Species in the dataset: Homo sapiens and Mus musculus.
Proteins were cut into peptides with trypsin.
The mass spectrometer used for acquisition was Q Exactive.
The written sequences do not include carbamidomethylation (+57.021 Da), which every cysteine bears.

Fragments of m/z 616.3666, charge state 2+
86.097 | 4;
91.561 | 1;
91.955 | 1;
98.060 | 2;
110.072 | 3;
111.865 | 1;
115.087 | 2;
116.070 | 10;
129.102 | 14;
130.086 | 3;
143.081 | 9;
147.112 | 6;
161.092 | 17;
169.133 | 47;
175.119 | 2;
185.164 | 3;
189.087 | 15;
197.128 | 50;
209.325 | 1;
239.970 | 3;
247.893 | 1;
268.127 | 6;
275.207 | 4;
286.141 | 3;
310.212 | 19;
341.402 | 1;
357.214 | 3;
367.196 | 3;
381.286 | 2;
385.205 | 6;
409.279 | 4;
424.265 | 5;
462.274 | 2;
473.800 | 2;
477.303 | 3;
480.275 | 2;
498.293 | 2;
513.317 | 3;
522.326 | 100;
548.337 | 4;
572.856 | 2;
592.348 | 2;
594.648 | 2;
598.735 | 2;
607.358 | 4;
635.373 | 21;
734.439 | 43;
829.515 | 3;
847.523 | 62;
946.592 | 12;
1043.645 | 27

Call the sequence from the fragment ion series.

The precursor ion at m/z 616.3666 carries charge 2+, so its neutral mass is 1230.719 Da.

Series: y; read from: C-terminus; start: water plus a proton (19.018):
y1 147.112: +128.094 = K
y2 275.207: +128.095 = K
y4 477.303: +202.096 = a gap that fits A + M, or T + T (order open)
y5 548.337: +71.034 = A
y6 635.373: +87.036 = S
y7 734.439: +99.066 = V
y8 847.523: +113.084 = L/I
y9 946.592: +99.069 = V
y10 1043.645: +97.053 = P
Step from the final y ion to the whole peptide (MH+): 188.08 = a gap that fits G + M, or S + T (order open)

b series read N-terminus first; origin at a proton (1.007):
b2 189.087: +188.080 = a gap that fits G + M, or S + T (order open)
b3 286.141: +97.054 = P
b4 385.205: +99.064 = V
b5 498.293: +113.088 = L/I

That gives (188.080 Da)PVLVSA(202.096 Da)KK; these steps do not settle the rest. Leu and Ile weigh the same, so both are written L.

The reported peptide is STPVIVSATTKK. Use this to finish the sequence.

ST accounts for the 188.080 gap (calc. 188.080).
TT accounts for the 202.096 gap (calc. 202.095).
The whole peptide comes to 1230.718 Da, against 1230.719 measured.

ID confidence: high
Fragment assignments: 522.33 y10^2 | 847.52 y8 | 197.13 PV internal | 169.13 PV-CO internal | 734.44 y7 | 1043.65 y10 | 635.37 y6 | 310.21 PVI internal | 161.09 a2 | 189.09 b2 | 129.10 y1-H2O | 946.59 y9 | 268.13 b3-H2O | 385.21 b4 | 147.11 y1 | 424.27 y8^2 | 409.28 PVIV internal | 86.10 imm(L/I) | 275.21 y2 | 607.36 parent-H2O^2 | 548.34 y5 | 513.32 y10-H2O^2 | 477.30 y4 | 286.14 b3 | 829.52 y8-H2O | 367.20 b4-H2O | 357.21 a4 | 130.09 y1-NH3 | 473.80 y9^2 | 480.28 b5-H2O | 498.29 b5 | 572.86 y11^2